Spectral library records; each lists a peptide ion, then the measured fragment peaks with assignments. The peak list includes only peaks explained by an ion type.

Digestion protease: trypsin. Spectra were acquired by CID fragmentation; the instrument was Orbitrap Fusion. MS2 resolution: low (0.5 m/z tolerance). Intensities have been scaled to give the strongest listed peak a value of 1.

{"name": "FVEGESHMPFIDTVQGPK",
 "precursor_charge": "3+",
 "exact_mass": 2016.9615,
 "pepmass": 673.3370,
 "mz_values": [219.1, 247.1, 376.3, 528.2, 551.2, 581.4, 629.3, 637.8, 729.2, 744.4, 821.9, 857.5, 886.7, 917.5],
 "intensity_values": [0.11, 0.06, 0.06, 0.06, 0.11, 0.09, 0.09, 0.44, 0.11, 0.17, 0.13, 0.09, 1.00, 0.23],
 "ion": ["a2", "b2", "b3", "y5", "y10^2+", "b10^2+", "y6", "b11^2+", "y13^2+", "y7", "y15^2+", "y8", "y16^2+", "b8"]}
Estimated confidence: 0.99